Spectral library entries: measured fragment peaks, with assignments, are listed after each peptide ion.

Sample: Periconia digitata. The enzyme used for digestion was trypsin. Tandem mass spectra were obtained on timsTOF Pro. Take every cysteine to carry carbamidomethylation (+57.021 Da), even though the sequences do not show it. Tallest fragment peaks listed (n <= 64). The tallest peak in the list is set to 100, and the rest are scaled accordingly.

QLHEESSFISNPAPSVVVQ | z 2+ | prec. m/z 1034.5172
383.224   2 [internal PSVV]
444.277   1 [y4]
482.290   2
628.361   16 [y6]
637.292   2 [b5]
699.402   1 [y7]
752.391   1
796.451   16 [y8]
910.497   2 [y9]
912.447   1
930.421   1 [a8]
958.412   2 [b8]
997.530   4 [y10]
1026.007   4 [parent-NH3 2+]
1071.501   5 [b9]
1110.610   1 [y11]
1158.537   3 [b10]
1254.566   4 [b11-H2O]
1272.580   6 [b11]
1369.628   1 [b12]
1423.644   2 [b13-NH3]
1440.673   9 [b13]
1705.789   5 [b16-H2O]
1723.821   6 [b16]
1805.863   3 [b17-NH3]
1822.883   21 [b17]
1893.965   1 [a18]
1904.916   2 [b18-NH3]
1921.959   20 [b18]
2033.984   1
2052.019   3
2066.020   8
2068.023   100 [parent]
2072.929   2
Posterior probability: 0.99